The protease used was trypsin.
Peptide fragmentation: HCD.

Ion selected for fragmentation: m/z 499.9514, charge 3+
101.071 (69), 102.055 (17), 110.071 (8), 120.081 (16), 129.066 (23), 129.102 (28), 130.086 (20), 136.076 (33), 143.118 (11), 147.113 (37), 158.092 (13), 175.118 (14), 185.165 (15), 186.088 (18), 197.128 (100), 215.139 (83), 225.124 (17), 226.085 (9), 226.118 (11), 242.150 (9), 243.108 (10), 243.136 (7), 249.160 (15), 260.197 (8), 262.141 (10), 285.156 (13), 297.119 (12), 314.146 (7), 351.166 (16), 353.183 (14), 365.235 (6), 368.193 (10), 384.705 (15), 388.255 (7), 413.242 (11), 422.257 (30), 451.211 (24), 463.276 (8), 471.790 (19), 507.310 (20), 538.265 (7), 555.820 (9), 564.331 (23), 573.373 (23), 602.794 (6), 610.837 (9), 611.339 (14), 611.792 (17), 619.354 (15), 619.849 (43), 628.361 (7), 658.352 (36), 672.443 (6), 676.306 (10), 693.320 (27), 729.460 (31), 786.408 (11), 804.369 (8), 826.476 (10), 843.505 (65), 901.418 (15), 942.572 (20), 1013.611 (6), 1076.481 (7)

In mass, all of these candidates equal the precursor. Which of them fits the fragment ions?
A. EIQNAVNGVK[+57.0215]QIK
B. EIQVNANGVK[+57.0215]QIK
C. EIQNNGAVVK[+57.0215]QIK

Option: A; peptide: EIQNAVNGVK[+57.0215]QIK. Matched b and y ions stand at 16 for A, 12 for B and 10 for C.

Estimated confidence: very likely
Explained peaks: 147.11: y1 +K, 260.20: y2 +I, 388.26: y3 +Q, 573.37: y4 +K[+57.0215], 672.44: y5 +V, 729.46: y6 +G, 365.24: y6++, 843.51: y7 +N, 422.26: y7++, 942.57: y8 +V, 471.79: y8++, 1013.61: y9 +A, 507.31: y9++, 564.33: y10++ +N, 628.36: y11++ +Q, 243.14: b2 +EI, 129.10: y1-H2O, 130.09: y1-NH3, 826.48: y7-NH3, 463.28: y8-NH3++, 555.82: y10-NH3++, 619.85: y11-NH3++, 225.12: b2-H2O, 353.18: b3-H2O, 538.27: b5-H2O, 102.06: a1, 215.14: a2, 158.09: NA-CO internal, 186.09: NA internal, 242.15: IQ internal, 243.11: QN internal, 285.16: NAV internal, 314.15: QNA internal, 101.07: imm. Q